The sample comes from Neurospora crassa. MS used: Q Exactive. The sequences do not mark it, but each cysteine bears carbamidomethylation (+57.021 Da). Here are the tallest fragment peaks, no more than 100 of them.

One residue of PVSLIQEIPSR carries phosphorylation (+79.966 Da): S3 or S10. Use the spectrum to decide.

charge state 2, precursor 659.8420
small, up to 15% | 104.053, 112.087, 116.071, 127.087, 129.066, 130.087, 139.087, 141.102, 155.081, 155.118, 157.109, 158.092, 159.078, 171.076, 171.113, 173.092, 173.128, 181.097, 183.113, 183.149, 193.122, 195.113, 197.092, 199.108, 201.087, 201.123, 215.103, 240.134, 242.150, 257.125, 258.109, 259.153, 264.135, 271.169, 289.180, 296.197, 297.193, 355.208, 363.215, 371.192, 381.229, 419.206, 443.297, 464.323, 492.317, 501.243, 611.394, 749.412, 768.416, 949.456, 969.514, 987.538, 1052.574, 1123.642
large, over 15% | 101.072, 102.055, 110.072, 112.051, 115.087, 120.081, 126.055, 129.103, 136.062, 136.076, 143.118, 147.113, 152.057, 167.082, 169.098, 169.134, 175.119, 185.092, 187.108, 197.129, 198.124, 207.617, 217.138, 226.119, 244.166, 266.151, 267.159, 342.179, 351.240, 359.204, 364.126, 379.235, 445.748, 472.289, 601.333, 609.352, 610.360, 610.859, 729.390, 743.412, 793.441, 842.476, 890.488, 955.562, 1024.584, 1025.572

The site is S3, and the peptide is written PVS(+79.97)LIQEIPSR. The fragment evidence, y3+ at 359.204, y6+ at 729.390 and y7+ at 842.476, agrees with S3 but not with S10.

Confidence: near certain, 99%
Peak assignments: 101.072 [immonium Q] | 102.055 [immonium E] | 112.087 [immonium R-NH3] | 157.109 [y1-H2O+] | 158.092 [y1-NH3+] | 169.134 [a2+] | 175.119 [y1+] | 197.129 [b2+] | 266.151 [b3-H3PO4+] | 342.179 [y3-NH3+] | 359.204 [y3+] | 364.126 [b3+] | 371.192 [int. IQE] | 379.235 [b4-H3PO4+] | 472.289 [y4+] | 492.317 [b5-H3PO4+] | 601.333 [y5+] | 610.859 [prec-H3PO4++] | 729.390 [y6+] | 842.476 [y7+] | 955.562 [y8+] | 1024.584 [y9-H3PO4+] | 1025.572 [y9-H3PO4+ M+1] | 1123.642 [y10-H3PO4+]